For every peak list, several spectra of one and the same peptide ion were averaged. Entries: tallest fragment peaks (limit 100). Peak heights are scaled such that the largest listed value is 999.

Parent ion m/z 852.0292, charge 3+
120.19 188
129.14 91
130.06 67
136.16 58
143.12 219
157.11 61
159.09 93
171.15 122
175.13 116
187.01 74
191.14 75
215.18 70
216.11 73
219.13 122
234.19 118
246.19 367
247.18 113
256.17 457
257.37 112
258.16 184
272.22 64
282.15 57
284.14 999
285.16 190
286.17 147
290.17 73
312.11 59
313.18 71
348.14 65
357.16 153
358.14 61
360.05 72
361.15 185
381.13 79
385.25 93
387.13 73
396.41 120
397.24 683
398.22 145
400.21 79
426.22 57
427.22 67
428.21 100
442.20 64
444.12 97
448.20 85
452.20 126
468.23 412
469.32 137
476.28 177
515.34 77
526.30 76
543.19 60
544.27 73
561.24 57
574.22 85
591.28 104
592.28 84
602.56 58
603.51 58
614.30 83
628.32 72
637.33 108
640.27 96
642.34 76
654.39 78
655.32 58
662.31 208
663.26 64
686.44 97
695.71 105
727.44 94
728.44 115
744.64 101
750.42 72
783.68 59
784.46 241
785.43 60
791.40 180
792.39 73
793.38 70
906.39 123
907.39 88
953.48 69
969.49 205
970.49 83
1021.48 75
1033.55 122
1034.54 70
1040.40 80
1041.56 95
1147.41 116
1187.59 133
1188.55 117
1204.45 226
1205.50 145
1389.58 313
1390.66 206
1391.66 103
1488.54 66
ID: AGILAWAADVVGGAGGS[Phospho]DDEADDDAR (near certain, 98%)
PTMs: phosphorylation on S17
Chemical formula: C102H157N30O45P
Cleavages seen: 11 of 25
Matched peaks:
| m/z | ion |
|---|---|
| 246.19 | y2 |
| 1389.58 | y15-H3PO4 |
| 1204.45 | y12-H3PO4 |
| 662.31 | y6 |
| 1390.66 | y15-H3PO4 13C |
| 361.15 | y3 |
| 791.40 | y7 |
| 476.28 | y4 |
| 1205.50 | y12-H3PO4 13C |
| 906.39 | y8 |
| 396.41 | y7++ |
| 175.13 | y1 |
| 1147.41 | y11-H3PO4 |
| 591.28 | y5 |
| 744.64 | y15++ or y16-H3PO4++ |
| 159.09 | imm W |
| 129.14 | b2 |
| 907.39 | y8 13C |
| 574.22 | y5-NH3 or y11-H3PO4++ |
| 1021.48 | y9 |
| 792.39 | y7 13C |
| 1488.54 | y16-H3PO4 |
| 663.26 | y6 13C |
| 157.11 | y1-H2O |
| 426.22 | b5 |

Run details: The origin of the sample is Zea mays. Fragmentation: HCD. Low-resolution MS/MS; allow 0.5 m/z on fragment masses.